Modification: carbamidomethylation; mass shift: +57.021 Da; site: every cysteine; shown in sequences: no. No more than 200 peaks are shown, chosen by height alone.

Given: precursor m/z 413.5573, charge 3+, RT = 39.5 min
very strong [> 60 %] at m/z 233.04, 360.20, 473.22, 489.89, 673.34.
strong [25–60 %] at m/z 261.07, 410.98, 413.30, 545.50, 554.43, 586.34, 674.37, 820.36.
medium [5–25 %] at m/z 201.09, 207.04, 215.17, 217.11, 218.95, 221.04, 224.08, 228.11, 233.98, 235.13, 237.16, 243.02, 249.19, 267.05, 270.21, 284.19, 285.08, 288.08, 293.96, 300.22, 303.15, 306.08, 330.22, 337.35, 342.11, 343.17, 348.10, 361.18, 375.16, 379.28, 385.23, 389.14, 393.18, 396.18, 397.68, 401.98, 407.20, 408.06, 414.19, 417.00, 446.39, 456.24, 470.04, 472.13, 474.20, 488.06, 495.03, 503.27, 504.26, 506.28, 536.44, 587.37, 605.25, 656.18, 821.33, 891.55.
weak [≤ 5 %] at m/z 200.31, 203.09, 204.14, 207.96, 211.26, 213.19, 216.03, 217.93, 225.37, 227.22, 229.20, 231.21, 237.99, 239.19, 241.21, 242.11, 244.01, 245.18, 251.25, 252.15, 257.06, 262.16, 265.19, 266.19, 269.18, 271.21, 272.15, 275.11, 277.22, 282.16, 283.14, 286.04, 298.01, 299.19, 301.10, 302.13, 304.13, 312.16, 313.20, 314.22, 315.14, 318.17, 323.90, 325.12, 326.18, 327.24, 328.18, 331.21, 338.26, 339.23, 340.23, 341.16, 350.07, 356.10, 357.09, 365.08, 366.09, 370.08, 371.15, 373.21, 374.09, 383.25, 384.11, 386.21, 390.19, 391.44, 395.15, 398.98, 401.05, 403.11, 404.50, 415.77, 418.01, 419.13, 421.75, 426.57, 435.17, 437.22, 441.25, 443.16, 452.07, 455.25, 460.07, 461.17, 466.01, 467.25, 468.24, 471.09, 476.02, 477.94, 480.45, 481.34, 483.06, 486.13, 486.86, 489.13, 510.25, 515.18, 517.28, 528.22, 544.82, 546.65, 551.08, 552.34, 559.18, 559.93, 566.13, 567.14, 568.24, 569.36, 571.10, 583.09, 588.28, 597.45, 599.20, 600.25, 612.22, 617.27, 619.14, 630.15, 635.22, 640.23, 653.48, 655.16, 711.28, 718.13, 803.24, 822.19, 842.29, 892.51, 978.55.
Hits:
#1 MESAFSLLGKR (confidence 0.99)
Modified residues: none
Molecular formula: C54H91N15O16S
Monoisotopic mass: 1237.6489 Da
Intensity explained: 50%
Backbone bonds with an ion: 9 of 10
Explained peaks: 673.34 [y(6)], 473.22 [y(4)], 360.20 [y(3)], 489.89 [y(9)^2], 233.04 [a(2)], 410.98 [y(7)^2], 820.36 [y(7)], 586.34 [y(5)], 261.07 [b(2)], 674.37 [y(6) 13C], 554.43 [y(10)^2], 337.35 [y(6)^2], 821.33 [y(7) 13C], 446.39 [y(8)^2], 474.20 [y(4) 13C], 587.37 [y(5) 13C], 343.17 [y(3)-NH3], 361.18 [y(3) 13C], 891.55 [y(8)], 293.96 [y(5)^2], 342.11 [y(3)-H2O], 303.15 [y(2)], 348.10 [b(3)], 419.13 [b(4)], 978.55 [y(9)], 892.51 [y(8) 13C], 566.13 [b(5)]

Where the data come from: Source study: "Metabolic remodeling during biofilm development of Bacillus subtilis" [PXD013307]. The analysed material came from Bacillus subtilis subsp. subtilis NCIB 3610 = ATCC 6051 = DSM 10. Sample conditions: strain: NCIB 3610; material: pellicle biofilm cells; time: 28 h. For digestion, trypsin was used. MS/MS fragmentation: HCD. Fragment m/z values are accurate only to about 0.5.